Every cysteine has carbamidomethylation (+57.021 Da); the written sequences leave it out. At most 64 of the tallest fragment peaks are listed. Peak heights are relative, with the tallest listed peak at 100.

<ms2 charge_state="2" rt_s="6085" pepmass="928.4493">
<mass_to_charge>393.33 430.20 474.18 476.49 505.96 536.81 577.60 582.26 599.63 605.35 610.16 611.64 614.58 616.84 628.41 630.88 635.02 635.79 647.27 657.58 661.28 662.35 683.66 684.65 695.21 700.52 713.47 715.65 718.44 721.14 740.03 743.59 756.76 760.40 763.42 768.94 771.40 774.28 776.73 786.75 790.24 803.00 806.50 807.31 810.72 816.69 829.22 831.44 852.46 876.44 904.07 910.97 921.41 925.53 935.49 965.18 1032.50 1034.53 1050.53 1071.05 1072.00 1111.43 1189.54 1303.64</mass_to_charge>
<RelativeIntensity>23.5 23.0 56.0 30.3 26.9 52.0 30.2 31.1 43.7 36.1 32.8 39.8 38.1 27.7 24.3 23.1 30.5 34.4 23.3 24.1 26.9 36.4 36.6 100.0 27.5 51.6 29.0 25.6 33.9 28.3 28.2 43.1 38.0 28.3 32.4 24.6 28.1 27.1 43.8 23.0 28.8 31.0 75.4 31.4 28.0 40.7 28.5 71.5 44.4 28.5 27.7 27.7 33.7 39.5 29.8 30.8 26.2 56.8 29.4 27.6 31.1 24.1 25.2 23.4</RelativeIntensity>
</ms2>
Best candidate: SIFSGIGSTAEPVSQSTTS
Match confidence: 0.60
Next best: none of these 0.40
Observed mass: 1854.884 Da
What each peak is: 474.18 [b5-H2O], 605.35 [b6], 610.16 [y6], 662.35 [b7], 806.50 [y8], 807.31 [y8 iso1], 921.41 [b10], 935.49 [y9], 1032.50 [b11-H2O], 1050.53 [b11]

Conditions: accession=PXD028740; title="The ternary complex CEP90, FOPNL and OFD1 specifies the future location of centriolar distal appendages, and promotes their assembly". Derived from Homo sapiens. Sample conditions: strain: HEK293 Flp-In T-REx; material: centrosome-nucleus complexes; extract: streptavidin pull-down (BioID). The sample was digested using trypsin. MS instrument: Orbitrap Fusion | fragmentation: CID. Fragment masses are of low resolution, good to about 0.5 m/z.